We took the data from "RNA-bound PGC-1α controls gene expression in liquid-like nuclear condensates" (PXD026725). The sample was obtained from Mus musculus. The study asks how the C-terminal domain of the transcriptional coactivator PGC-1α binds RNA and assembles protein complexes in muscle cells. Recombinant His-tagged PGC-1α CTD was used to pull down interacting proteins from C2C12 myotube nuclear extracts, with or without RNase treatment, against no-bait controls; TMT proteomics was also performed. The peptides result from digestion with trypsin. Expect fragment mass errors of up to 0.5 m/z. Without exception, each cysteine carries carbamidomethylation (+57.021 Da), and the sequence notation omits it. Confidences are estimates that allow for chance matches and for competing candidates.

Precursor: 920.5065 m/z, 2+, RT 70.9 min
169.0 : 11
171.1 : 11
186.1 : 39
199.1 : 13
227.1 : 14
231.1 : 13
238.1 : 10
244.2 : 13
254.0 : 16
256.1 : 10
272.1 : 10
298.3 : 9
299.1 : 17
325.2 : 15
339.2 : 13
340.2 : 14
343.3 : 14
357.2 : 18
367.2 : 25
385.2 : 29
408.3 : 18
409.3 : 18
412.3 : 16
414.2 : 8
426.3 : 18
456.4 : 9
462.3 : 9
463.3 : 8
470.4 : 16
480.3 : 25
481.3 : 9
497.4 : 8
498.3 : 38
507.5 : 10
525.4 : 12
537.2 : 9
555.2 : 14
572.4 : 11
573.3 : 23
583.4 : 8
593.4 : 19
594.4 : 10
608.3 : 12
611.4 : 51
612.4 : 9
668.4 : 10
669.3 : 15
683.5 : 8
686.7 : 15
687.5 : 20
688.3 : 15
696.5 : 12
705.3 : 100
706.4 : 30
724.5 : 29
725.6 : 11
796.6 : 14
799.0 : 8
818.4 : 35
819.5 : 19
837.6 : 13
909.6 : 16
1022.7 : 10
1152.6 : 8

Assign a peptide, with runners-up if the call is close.
GQIPSSLLLLLPTGSTEN 0.99

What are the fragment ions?
| m/z | ion |
|---|---|
| 169.0 | b2-NH3 |
| 186.1 | b2 |
| 299.1 | b3 |
| 608.3 | y6 |
| 683.5 | b7 |
| 705.3 | y7 |
| 706.4 | y7 M+1 |
| 796.6 | b8 |
| 818.4 | y8 |
| 819.5 | y8 M+1 |
| 909.6 | b9 |
| 1022.7 | b10 |